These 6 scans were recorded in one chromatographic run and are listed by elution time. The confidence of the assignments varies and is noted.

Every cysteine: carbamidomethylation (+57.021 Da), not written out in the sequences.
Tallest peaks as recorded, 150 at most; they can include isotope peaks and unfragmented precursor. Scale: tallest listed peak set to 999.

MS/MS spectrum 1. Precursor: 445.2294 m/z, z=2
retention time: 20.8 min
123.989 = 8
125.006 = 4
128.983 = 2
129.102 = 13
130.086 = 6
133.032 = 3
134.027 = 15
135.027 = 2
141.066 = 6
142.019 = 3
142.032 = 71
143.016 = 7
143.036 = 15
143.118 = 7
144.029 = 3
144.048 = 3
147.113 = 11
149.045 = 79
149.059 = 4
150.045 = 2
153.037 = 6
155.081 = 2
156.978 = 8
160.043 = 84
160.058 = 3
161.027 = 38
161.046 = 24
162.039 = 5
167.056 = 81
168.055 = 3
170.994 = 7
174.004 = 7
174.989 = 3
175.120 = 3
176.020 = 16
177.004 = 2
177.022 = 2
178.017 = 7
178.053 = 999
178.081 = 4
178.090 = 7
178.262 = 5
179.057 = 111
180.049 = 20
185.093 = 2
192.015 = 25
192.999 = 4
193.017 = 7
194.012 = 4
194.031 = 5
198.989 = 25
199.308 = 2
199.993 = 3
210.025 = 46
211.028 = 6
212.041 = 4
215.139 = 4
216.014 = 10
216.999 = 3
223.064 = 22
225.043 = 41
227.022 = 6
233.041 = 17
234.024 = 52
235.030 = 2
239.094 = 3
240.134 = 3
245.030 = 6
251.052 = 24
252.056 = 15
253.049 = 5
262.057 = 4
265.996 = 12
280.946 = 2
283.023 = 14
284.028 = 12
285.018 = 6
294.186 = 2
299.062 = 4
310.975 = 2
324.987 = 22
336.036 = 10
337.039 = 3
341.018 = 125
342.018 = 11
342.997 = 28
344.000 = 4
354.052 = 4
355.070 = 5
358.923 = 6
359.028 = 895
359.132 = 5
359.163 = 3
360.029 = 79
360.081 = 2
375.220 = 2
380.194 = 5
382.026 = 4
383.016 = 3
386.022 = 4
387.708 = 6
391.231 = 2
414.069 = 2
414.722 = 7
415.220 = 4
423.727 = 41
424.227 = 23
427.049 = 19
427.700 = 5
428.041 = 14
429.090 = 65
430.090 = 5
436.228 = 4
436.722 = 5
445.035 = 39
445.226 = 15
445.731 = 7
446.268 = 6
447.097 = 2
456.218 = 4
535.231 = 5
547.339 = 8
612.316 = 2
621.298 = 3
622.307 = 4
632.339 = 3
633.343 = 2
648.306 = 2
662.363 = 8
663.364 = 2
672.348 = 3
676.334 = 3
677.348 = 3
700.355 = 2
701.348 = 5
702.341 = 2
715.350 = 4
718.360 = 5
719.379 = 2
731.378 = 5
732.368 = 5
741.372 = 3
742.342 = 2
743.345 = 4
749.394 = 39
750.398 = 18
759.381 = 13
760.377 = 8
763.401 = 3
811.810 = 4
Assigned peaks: none made
Ranking: unidentified

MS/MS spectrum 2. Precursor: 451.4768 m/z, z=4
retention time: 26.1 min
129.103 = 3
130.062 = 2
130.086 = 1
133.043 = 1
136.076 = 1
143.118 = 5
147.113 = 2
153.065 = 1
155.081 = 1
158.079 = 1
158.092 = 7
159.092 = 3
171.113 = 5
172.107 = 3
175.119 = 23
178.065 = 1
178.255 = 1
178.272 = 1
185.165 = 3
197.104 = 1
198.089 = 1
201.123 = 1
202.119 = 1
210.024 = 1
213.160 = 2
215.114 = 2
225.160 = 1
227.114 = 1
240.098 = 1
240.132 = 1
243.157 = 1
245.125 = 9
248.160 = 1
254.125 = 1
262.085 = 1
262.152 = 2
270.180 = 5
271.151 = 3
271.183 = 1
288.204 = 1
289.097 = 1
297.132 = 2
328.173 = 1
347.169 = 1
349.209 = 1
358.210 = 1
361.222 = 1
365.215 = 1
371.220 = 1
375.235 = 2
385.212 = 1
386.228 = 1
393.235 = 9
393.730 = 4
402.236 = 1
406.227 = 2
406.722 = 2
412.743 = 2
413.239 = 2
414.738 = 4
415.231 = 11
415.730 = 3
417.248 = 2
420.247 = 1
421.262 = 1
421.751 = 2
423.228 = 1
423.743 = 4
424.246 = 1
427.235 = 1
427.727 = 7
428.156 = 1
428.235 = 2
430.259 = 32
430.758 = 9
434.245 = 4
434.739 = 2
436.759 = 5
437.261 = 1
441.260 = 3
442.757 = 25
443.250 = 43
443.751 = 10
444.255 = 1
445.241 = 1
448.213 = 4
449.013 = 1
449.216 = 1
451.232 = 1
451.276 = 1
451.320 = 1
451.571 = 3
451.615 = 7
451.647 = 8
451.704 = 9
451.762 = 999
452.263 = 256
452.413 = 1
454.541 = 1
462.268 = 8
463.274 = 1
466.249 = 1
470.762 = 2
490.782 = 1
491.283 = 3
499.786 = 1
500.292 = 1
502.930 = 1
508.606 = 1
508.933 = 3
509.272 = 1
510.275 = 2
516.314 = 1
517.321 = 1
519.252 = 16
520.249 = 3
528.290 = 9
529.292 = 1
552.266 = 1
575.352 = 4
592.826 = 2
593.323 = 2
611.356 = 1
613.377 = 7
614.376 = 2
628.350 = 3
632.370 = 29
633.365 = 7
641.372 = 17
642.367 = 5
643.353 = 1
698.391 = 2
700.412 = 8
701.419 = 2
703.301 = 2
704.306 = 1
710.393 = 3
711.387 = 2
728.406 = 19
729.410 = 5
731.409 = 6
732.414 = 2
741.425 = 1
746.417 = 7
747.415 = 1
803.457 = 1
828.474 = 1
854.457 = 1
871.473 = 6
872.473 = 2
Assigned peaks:
147.113,y1
248.160,y2
349.209,y3
420.247,y4
491.283,y5
628.350,y6
741.425,y7
371.220,y7 2+
499.786,y9 2+
592.826,y10 2+
643.353,y11 2+
262.085,b2
519.252,b13 3+
129.103,y1-H2O
130.086,y1-NH3
402.236,y4-H2O
490.782,y9-H2O 2+
133.043,imm C(cam)
159.092,imm W
500.292,y9 2+ M+1
593.323,y10 2+ M+1
Ranking:
1) TCQQTWEKLHAATTK: 90%
Molecular formula: C77H123N23O25S | Theoretical neutral mass: 1801.8781 Da | Cleavages seen: 11 of 14 | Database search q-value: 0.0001 | Taxon: Mus musculus | Order taken from the database: T1-C2, E7-K8

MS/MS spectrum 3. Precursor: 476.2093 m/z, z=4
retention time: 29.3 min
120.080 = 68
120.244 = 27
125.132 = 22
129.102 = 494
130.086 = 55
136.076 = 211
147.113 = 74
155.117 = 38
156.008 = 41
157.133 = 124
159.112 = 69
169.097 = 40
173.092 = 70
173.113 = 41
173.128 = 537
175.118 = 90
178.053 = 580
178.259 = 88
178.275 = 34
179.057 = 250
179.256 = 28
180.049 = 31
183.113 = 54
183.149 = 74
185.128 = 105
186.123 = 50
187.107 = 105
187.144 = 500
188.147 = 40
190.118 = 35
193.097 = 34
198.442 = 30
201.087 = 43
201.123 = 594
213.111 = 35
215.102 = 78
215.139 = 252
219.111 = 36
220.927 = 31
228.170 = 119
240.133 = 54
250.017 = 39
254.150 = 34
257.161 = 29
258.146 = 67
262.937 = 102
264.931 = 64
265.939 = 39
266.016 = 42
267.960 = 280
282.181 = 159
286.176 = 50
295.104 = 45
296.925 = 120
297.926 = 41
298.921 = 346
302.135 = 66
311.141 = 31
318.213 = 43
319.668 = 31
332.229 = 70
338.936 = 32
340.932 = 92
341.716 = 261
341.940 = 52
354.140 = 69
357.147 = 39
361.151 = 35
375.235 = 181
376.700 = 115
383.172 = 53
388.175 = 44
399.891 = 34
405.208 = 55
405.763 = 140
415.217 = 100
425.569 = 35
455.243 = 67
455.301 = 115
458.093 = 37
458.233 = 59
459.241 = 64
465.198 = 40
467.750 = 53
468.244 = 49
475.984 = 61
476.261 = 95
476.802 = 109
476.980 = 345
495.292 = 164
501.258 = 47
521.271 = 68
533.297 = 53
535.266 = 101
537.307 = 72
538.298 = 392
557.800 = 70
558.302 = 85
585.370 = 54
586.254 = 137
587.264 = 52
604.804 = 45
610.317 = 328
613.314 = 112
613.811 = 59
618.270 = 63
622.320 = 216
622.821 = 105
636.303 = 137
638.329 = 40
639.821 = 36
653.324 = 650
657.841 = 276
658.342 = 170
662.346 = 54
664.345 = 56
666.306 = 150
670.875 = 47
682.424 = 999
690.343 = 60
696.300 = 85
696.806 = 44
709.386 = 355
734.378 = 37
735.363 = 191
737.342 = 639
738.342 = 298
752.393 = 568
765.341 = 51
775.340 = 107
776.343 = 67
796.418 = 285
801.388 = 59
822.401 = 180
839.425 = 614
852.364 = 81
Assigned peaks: none made
Ranking: unknown

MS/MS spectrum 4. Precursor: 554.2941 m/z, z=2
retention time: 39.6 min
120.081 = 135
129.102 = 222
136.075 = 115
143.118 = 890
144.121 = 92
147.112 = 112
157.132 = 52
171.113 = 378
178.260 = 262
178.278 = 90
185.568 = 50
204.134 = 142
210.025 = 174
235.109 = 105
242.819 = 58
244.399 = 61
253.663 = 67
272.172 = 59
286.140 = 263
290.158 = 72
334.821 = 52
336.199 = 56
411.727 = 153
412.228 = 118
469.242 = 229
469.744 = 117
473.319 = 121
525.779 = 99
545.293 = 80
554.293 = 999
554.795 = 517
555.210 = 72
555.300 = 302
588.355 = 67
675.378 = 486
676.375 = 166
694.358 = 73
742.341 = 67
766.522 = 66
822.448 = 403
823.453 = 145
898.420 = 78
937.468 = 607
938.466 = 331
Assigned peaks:
147.112,y1
204.134,y2
473.319,y4
675.378,y6
822.448,y7
411.727,y7 2+
937.468,y8
469.242,y8 2+
525.779,y9 2+
171.113,b2
286.140,b3
129.102,y1-H2O
143.118,a2
545.293,prec-H2O 2+
554.293,prec 2+
235.109,internal-FS
120.081,imm F
144.121,a2 M+1
412.228,y7 2+ M+1
469.744,y8 2+ M+1
554.795,prec 2+ M+1
555.300,prec 2+ M+2
676.375,y6 M+1
823.453,y7 M+1
938.466,y8 M+1
Ranking:
1) GLDFSDRIGK: 99%
Molecular formula: C48H78N14O16 | Theoretical neutral mass: 1106.5720 Da | Cleavages seen: 7 of 9 | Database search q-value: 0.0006 | Taxon: Mus musculus | Order taken from the database: S5-D6, R7-I8

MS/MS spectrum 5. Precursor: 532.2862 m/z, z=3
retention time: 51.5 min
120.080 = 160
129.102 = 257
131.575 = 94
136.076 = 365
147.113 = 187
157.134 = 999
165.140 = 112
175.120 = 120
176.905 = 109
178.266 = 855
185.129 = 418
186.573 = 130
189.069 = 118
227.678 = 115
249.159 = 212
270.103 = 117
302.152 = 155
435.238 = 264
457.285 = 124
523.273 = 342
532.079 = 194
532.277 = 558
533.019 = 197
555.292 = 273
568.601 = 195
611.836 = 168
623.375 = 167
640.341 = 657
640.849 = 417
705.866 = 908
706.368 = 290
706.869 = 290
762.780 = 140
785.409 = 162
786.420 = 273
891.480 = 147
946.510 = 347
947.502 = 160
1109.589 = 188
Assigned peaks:
147.113,y1
435.238,y3
946.510,y8
1109.589,y9
555.292,y9 2+
611.836,y10 2+
640.341,y11 2+
705.866,y12 2+
185.129,b2
129.102,y1-H2O
157.134,a2
189.069,internal-MG
302.152,internal-LMG
136.076,imm Y
706.368,y12 2+ M+1
706.869,y12 2+ M+2
Ranking:
1) ALMGLYNGQVLCKK: 99%
Molecular formula: C70H119N19O19S2 | Theoretical neutral mass: 1593.8371 Da | Cleavages seen: 7 of 13 | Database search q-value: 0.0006 | Taxon: Mus musculus | Order taken from the database: A1-L2, N7-L11, C12-K13

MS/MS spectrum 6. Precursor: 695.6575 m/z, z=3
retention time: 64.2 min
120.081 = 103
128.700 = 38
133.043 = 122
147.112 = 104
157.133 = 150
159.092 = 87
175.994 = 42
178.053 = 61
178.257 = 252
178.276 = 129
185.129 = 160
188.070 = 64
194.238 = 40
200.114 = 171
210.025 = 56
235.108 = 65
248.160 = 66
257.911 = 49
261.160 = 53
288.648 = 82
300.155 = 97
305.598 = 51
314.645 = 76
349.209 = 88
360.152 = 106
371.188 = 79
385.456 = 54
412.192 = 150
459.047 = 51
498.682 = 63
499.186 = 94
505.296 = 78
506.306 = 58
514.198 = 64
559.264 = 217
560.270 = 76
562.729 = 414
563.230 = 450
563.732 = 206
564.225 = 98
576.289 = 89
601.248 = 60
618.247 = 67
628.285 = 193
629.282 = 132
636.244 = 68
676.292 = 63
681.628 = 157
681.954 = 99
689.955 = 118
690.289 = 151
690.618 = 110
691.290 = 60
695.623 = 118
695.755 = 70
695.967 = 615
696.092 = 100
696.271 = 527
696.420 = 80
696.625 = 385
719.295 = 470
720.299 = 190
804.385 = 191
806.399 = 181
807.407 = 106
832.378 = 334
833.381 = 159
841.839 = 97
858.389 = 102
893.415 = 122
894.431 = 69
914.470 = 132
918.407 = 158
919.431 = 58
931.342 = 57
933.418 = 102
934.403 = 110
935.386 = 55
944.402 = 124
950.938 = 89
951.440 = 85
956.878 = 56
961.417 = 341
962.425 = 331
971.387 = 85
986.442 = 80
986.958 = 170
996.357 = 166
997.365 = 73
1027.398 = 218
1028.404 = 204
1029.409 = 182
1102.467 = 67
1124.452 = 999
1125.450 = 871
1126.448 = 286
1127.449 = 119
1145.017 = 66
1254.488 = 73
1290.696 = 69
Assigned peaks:
147.112,y1
248.160,y2
349.209,y3
505.296,y5
806.399,y7
893.415,y15 2+
950.938,y16 2+
986.442,y17 2+
185.129,b2
300.155,b3
919.431,b16 2+
961.417,b17-NH3 2+
157.133,a2
120.081,imm F
133.043,imm C(cam)
159.092,imm W
807.407,y7 M+1
951.440,y16 2+ M+1
Ranking:
1) IADFGMCKENIWDGVTTK: 90%
Molecular formula: C91H141N23O29S2 | Theoretical neutral mass: 2083.9707 Da | Cleavages seen: 8 of 17 | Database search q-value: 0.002 | Taxon: Mus musculus | Order taken from the database: F4-I11, W12-D13, G14-V15

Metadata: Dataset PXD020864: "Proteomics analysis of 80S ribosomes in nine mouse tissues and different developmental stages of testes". The sample is from Mus musculus. The study profiles the protein composition of 80S monosomes purified from nine adult mouse tissues to look for tissue-specific ribosome heterogeneity. It also profiles testes at 1, 2, 3 and 4 weeks after birth to follow ribosome composition during testis development. Conditions of this sample: material: brain; time: adult; extract: 80S ribosome (monosome) proteins. The protease used was trypsin. Acquisition: HCD on Orbitrap Fusion Lumos.